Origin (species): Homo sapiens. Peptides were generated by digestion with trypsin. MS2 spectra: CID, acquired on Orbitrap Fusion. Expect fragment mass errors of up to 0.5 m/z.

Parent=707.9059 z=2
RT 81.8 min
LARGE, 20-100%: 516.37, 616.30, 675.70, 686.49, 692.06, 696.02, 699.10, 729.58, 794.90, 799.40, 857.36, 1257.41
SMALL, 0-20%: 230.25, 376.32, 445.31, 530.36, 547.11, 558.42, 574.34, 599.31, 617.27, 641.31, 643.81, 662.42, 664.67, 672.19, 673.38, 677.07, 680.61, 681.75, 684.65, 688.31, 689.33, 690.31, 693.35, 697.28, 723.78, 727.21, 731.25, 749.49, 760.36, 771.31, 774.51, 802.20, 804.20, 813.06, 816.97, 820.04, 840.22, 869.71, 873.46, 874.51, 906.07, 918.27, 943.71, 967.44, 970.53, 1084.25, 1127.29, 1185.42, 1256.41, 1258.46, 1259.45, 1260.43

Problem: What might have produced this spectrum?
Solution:
  [TMT6plex]-TNIQLPAC[Carbamidomethyl]LR: 99%

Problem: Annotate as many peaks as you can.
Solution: 445.31 (b2), 530.36 (a3), 558.42 (b3), 599.31 (y5-NH3), 616.30 (y5), 617.27 (y5 iso1), 686.49 (b4), 699.10 (p-H2O++), 729.58 (y6), 799.40 (b5), 857.36 (y7), 967.44 (b7), 970.53 (y8)

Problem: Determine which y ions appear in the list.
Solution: y5, y6, y7 and y8.

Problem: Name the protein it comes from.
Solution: Conserved oligomeric Golgi complex subunit 8 (COG8, Q96MW5), residues 218 to 227.

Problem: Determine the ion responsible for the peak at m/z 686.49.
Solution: Peak at m/z 686.49, assigned b4: the first 4 residues (TNIQ), charge 1+.

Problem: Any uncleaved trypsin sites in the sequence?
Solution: There are none.